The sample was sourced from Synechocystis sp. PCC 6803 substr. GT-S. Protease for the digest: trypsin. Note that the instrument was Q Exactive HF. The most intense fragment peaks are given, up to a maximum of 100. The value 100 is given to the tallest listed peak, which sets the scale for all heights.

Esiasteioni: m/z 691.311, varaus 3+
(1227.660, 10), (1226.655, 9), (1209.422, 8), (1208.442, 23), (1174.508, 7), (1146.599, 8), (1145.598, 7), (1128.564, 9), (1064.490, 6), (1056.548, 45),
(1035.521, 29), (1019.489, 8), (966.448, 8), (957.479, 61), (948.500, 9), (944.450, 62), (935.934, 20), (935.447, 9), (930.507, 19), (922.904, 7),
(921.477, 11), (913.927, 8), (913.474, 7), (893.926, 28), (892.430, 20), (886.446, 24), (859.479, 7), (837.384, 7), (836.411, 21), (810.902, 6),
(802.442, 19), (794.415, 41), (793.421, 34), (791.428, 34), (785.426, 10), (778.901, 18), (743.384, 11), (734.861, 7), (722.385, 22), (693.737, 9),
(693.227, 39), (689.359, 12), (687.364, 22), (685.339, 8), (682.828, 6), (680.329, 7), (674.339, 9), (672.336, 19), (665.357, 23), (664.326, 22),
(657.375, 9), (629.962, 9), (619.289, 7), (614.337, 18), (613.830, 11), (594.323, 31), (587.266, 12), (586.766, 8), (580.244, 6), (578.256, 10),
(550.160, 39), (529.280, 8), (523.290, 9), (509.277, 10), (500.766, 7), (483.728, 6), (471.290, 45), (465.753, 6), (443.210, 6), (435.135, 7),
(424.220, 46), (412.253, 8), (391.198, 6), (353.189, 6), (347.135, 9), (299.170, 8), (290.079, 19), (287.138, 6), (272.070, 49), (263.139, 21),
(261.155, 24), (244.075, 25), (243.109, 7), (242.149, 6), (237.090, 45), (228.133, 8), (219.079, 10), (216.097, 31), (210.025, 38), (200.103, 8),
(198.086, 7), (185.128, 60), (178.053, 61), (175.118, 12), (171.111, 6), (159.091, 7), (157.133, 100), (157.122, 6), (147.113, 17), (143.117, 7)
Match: EC(cam)YDMFGIVYEGHPNLK
Chance of being right: 0.99
Other candidates: nothing close
Mods: carbamidomethylation on C2
Explained intensity: 21%
Backbone bonds with an ion: 8 of 16
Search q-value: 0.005
Source protein: NAD(P)H-quinone oxidoreductase subunit J (ndhJ, P19125)
Organism: Synechocystis sp.
Stretches of unproven order: E1-C2, Y3-M5, G7-I8, E11-H13, P14-L16
Explained peaks:
ion	m/z
y1	147.11
b2-H2O	272.07
b2	290.08
b3-H2O	435.14
y4	471.29
b4-H2O	550.16
y11++	613.83
y12++	687.36
y7	794.42
y8	957.48
y9	1056.55
y11	1226.66
y11 isotope	1227.66
Further peaks fit a co-eluting peptide: IGLQNYLQSQMS/2 at m/z 691.34, with b2 171.11, y2 237.09, b4 412.25, b6 689.36, b7 802.44, b8 930.51, b10 1145.60